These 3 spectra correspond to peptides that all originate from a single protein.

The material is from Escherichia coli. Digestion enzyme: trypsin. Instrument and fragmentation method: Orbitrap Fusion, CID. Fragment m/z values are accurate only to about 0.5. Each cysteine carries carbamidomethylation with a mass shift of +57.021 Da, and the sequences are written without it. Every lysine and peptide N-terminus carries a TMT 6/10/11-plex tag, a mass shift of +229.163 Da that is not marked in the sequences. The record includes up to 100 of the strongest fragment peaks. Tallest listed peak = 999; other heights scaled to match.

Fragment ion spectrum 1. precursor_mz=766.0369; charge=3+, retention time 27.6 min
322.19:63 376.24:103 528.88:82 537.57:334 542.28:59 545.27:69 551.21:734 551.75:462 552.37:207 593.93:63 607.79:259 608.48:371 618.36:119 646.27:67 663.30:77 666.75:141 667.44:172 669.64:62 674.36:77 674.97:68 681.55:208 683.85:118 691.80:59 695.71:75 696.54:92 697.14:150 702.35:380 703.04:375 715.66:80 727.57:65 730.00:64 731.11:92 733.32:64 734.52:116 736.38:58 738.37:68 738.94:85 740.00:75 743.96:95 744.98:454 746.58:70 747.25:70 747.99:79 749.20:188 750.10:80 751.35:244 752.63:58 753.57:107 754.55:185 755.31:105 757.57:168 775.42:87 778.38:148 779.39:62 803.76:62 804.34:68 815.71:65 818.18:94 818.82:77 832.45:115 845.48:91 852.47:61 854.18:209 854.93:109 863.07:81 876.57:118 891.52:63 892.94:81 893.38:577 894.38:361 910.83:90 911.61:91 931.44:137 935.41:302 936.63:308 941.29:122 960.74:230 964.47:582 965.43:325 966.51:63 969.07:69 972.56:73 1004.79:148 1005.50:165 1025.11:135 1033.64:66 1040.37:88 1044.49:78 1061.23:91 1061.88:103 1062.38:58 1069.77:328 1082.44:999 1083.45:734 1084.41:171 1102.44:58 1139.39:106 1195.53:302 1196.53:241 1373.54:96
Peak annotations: 545.27 -> y_4, 674.36 -> y_5, 775.42 -> y_6, 935.41 -> y_7, 1082.44 -> y_8, 1195.53 -> y_9, 666.75 -> y_10++, 702.35 -> y_11++, 663.30 -> b_4, 778.38 -> b_5, 893.38 -> b_6, 964.47 -> b_7, 551.21 -> b_8++, 607.79 -> b_9++, 681.55 -> b_10++, 876.57 -> b_13++, 646.27 -> b_4-NH3, 779.39 -> b_5 isotope, 894.38 -> b_6 isotope, 965.43 -> b_7 isotope, 1083.45 -> y_8 isotope, 1196.53 -> y_9 isotope
Assignment: GFTQDDAHIFCTEEQIR - 0.99

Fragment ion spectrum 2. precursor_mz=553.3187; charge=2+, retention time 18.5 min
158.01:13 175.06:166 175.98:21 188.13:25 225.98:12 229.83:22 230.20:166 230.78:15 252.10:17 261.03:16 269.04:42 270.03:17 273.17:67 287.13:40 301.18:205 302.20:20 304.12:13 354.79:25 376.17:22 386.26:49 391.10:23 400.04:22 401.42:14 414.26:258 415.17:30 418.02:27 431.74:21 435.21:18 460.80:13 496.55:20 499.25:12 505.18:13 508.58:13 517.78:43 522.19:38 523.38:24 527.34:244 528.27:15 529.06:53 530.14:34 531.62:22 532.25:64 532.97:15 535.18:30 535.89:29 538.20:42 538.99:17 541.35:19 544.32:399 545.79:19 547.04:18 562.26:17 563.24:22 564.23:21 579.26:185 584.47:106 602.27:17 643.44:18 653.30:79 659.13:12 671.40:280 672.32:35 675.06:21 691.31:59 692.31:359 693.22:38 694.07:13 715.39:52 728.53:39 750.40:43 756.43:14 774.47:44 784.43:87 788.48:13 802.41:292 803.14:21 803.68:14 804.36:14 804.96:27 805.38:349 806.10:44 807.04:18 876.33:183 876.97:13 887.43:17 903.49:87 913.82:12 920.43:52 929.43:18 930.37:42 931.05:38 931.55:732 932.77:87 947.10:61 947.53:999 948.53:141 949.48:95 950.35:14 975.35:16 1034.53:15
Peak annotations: 175.06 -> y_1, 522.19 -> y_4, 579.26 -> y_5, 692.31 -> y_6, 805.38 -> y_7, 301.18 -> b_1, 414.26 -> b_2, 527.34 -> b_3, 584.47 -> b_4, 671.40 -> b_5, 802.41 -> b_6, 931.55 -> b_7, 287.13 -> y_2-NH3, 653.30 -> b_5-H2O, 784.43 -> b_6-H2O, 273.17 -> a_1, 386.26 -> a_2, 774.47 -> a_6, 903.49 -> a_7, 544.32 -> prec-H2O++, 415.17 -> b_2 isotope, 528.27 -> b_3 isotope, 672.32 -> b_5 isotope, 693.22 -> y_6 isotope
Assignment: AILGSMER - 0.99

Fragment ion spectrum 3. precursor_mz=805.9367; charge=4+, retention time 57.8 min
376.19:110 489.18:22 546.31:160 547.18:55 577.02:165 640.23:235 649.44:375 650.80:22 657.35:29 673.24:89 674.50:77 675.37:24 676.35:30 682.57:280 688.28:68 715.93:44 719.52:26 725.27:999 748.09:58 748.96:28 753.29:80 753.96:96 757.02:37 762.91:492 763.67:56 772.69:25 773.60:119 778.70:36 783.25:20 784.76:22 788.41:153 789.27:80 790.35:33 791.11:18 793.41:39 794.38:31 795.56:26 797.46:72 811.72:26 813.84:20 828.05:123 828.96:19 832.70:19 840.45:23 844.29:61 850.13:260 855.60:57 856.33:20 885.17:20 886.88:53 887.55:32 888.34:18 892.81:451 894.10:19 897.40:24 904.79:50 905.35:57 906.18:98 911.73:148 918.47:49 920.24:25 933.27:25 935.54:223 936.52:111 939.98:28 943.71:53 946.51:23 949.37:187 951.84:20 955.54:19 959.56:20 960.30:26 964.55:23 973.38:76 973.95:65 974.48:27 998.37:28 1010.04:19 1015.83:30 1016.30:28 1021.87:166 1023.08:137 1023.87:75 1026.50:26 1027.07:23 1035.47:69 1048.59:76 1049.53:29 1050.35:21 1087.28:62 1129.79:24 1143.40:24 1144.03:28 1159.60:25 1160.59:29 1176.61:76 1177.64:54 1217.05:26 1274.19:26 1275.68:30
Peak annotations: 376.19 -> y_1, 546.31 -> y_3, 674.50 -> y_4, 788.41 -> y_5, 935.54 -> y_6, 1048.59 -> y_7, 1176.61 -> y_8, 1275.68 -> y_9, 577.02 -> b_5++, 828.05 -> b_9++, 649.44 -> b_12+++, 682.57 -> b_13+++, 725.27 -> b_14+++, 762.91 -> b_15+++, 1217.05 -> b_16++, 1274.19 -> b_17++, 892.81 -> b_18+++, 911.73 -> b_19+++, 918.47 -> y_6-NH3, 1159.60 -> y_8-NH3, 547.18 -> y_3 isotope, 675.37 -> y_4 isotope, 789.27 -> y_5 isotope, 936.52 -> y_6 isotope, 1049.53 -> y_7 isotope, 1177.64 -> y_8 isotope
Assignment: EYCIKPMNCPGHVQIFNQGLK - 0.99

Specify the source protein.
Threonine--tRNA ligase (thrS, Q8XE27).

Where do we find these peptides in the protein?
EYCIKPMNCPGHVQIFNQGLK (326-346), GFTQDDAHIFCTEEQIR (378-394), AILGSMER (513-520).

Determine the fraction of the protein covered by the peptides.
7% coverage, from 46 of 642 residues.